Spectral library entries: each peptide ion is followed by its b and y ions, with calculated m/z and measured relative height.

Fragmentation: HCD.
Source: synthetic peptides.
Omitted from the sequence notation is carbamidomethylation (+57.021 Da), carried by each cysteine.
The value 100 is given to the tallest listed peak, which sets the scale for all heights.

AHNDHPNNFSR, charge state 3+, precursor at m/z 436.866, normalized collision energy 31
162.08/2 [b3²⁺]
175.12/11 [y1]
205.11/1 [y3²⁺]
209.10/17 [b2]
262.15/2 [y2]
288.12/1 [b5²⁺]
367.68/22 [y6²⁺]
409.22/3 [y3]
436.21/100 [y7²⁺]
438.17/9 [b4]
450.69/1 [b8²⁺]
493.73/1 [y8²⁺]
523.26/13 [y4]
524.22/1 [b9²⁺]
550.75/8 [y9²⁺]
575.23/7 [b5]
637.31/13 [y5]
734.36/19 [y6]
871.42/1 [y7]

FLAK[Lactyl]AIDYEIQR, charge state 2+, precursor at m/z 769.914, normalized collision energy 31
175.12/24 [y1]
261.16/69 [b2]
303.18/15 [y2]
332.20/18 [b3]
416.26/20 [y3]
532.31/10 [b4]
545.30/14 [y4]
562.29/1 [b9²⁺]
603.35/5 [b5]
604.32/3 [y9²⁺]
639.84/3 [y10²⁺]
708.37/53 [y5]
716.43/1 [b6]
823.39/56 [y6]
831.46/1 [b7]
936.48/63 [y7]
1007.52/100 [y8]
1123.57/1 [b9]
1207.63/26 [y9]
1278.67/53 [y10]

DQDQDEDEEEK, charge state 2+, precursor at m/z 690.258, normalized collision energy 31
147.11/17 [y1]
244.09/100 [b2]
276.16/39 [y2]
359.12/27 [b3]
405.20/18 [y3]
534.24/32 [y4]
649.27/11 [y5]
731.25/3 [b6]
778.31/30 [y6]
893.34/52 [y7]
1021.40/40 [y8]
1136.42/70 [y9]

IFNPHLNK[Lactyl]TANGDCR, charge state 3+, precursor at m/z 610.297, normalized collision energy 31
175.12/73 [y1]
261.16/100 [b2]
305.16/2 [b5²⁺]
375.20/18 [b3]
418.72/7 [b7²⁺]
507.20/7 [y4]
518.78/3 [b8²⁺]
569.31/5 [b9²⁺]
609.31/25 [b5]
679.32/8 [y11²⁺]
690.36/8 [b12²⁺]
722.40/7 [b6]
784.87/12 [y13²⁺]
827.89/9 [b14²⁺]
836.44/8 [b7]
858.40/5 [y14²⁺]
993.44/1 [y8]
1357.63/1 [y11]

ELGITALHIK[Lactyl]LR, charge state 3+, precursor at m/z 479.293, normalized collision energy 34
175.12/18 [y1]
243.13/5 [b2]
288.20/11 [y2]
300.16/2 [b3]
369.73/89 [y5²⁺]
426.28/33 [y6²⁺]
461.80/22 [y7²⁺]
488.32/51 [y3]
512.32/69 [y8²⁺]
568.86/4 [y9²⁺]
597.37/21 [y10²⁺]
601.40/89 [y4]
738.46/100 [y5]
851.55/40 [y6]
922.58/24 [y7]
1023.63/24 [y8]

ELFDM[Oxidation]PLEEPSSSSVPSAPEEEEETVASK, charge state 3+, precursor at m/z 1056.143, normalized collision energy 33
147.11/13 [y1]
234.14/8 [y2]
243.13/19 [b2]
305.18/13 [y3]
505.23/15 [b4]
505.30/9 [y5]
624.29/37 [y11²⁺]
751.85/44 [y14²⁺]
892.43/13 [y8]
1247.56/87 [y11]
1318.60/11 [y12]
1405.63/16 [y13]
1502.69/100 [y14]

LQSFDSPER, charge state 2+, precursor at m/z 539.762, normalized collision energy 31
175.12/22 [y1]
242.15/40 [b2]
304.16/1 [y2]
329.18/6 [b3]
375.67/1 [y6²⁺]
401.21/11 [y3]
483.22/2 [y8²⁺]
488.25/29 [y4]
591.28/1 [b5]
603.27/14 [y5]
678.31/1 [b6]
750.34/18 [y6]
775.36/1 [b7]
837.37/100 [y7]
965.43/4 [y8]

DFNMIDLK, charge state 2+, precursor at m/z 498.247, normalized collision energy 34
147.11/50 [y1]
260.20/100 [y2]
263.10/27 [b2]
367.20/4 [y6²⁺]
375.22/53 [y3]
377.15/18 [b3]
488.31/40 [y4]
619.35/37 [y5]
733.39/76 [y6]